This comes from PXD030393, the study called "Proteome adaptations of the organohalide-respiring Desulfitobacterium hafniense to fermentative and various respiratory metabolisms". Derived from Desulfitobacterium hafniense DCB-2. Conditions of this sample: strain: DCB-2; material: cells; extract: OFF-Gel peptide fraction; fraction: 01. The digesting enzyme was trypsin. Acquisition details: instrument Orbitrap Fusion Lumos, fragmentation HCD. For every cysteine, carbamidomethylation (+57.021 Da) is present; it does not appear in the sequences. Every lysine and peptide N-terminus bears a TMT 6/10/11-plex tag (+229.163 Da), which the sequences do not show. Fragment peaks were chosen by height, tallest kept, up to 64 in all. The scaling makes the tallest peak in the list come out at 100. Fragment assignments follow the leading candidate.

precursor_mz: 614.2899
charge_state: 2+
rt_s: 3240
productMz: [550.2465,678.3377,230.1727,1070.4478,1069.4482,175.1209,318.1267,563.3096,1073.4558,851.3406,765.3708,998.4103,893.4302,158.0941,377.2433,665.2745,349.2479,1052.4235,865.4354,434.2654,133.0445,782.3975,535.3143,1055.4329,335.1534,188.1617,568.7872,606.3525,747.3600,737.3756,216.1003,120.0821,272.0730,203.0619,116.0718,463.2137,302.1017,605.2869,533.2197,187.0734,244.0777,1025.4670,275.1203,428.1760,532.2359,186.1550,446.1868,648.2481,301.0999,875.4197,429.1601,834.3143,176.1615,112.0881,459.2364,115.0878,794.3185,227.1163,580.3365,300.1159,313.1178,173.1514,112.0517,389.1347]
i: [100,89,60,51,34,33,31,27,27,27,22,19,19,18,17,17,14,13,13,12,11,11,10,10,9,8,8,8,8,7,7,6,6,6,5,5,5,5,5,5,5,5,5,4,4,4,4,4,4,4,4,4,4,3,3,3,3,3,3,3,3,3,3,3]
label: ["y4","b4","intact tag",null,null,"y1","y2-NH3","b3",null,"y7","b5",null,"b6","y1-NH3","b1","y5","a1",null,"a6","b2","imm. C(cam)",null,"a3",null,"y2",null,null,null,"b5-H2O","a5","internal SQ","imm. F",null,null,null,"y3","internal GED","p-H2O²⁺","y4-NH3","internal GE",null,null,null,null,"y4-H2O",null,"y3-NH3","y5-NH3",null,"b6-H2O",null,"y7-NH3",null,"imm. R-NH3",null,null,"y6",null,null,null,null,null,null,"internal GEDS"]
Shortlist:
  FGEDSQCR (99%)
PTMs: only the fixed ones
Formula: C47[13C]4H79N14[15N]O18S
Precursor error: +8.1 ppm
Cleavages seen: 7 of 7
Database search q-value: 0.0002
Protein match: PurM-like N-terminal domain-containing protein (Dhaf_3890, B8FSB8)
Neutral mass: 1226.565 Da
Order taken from the database: none